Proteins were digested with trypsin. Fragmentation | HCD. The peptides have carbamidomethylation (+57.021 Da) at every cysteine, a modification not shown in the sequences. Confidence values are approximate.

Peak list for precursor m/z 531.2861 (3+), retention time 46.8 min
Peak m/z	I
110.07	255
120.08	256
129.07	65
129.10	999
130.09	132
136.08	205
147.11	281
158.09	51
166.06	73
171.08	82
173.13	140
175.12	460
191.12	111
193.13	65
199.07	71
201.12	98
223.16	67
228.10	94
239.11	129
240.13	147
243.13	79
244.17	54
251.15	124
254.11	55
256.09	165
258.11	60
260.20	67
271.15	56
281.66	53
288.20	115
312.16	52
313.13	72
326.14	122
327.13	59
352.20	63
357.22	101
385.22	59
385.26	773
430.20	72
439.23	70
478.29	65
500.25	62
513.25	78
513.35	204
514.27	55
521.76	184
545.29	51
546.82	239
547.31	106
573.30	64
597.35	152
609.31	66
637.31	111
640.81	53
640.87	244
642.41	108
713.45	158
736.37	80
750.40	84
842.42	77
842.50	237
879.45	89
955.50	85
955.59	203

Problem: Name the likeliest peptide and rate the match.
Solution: (-17.03)-QSLSTHLEAEKPLR
Match probability: 0.99
Runners-up: n/a

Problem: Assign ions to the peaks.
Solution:
y1 +R	175.12
y2 +L	288.20
y3 +P	385.26
y3++	193.13
y4 +K	513.35
y6++ +AE	357.22
b2 +(-17.03)-QS	199.07
b3 +L	312.16
y1-NH3	158.09
a2	171.08
internal STH	326.14
internal THL	352.20
internal LSTH	439.23
imm(H)	110.07

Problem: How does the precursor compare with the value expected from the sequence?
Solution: Expected m/z 531.2861; deviation -0.1 ppm.